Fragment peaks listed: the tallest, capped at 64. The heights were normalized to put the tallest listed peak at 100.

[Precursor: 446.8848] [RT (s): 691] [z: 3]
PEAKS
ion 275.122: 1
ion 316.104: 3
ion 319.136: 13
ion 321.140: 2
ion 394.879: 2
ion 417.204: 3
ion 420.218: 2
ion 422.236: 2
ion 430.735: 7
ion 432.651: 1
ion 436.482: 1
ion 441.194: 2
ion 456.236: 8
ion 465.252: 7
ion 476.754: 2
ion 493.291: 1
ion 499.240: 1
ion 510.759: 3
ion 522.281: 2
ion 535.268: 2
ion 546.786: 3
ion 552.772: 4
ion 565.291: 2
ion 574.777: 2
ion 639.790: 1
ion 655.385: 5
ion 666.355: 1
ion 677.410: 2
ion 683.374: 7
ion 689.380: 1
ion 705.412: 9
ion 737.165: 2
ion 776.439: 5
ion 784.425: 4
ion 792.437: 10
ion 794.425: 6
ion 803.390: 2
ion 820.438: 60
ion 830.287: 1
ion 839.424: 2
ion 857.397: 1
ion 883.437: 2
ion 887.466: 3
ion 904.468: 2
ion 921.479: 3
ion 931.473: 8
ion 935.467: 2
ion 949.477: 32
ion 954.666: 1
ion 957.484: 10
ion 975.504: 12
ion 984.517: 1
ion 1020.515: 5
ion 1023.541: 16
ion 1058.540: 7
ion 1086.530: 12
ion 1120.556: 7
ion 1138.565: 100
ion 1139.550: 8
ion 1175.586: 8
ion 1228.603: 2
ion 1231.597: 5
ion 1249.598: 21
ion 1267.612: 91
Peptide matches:
- AEDAIRNLHHY [0.99]
Modifications: none; Formula: C58H87N19O18; Monoisotopic mass: 1337.6476 Da; Error: -11.2 ppm; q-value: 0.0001; Order not shown by the fragments: R6-L8, H10-Y11
Fragment matches: 275.122 = int HH | 316.104 = b3 | 319.136 = y2 | 420.218 = y6²⁺ | 476.754 = y7²⁺ | 510.759 = b9²⁺ | 839.424 = y6 | 883.437 = b8 | 935.467 = y7-NH3 | 1020.515 = b9 | 1023.541 = y8 | 1120.556 = y9-H2O | 1138.565 = y9 | 1139.550 = b10-H2O | 1249.598 = y10-H2O | 1267.612 = y10

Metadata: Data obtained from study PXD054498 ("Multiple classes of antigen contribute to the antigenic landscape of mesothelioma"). organism=Homo sapiens. The sample: material: pleural effusion cells; clinical group: epithelioid malignant pleural mesothelioma; extract: HLA class I peptides (W6/32 immunoprecipitation). Prep note: protease digestion skipped. Spectra from Bruker Daltonics timsTOF series.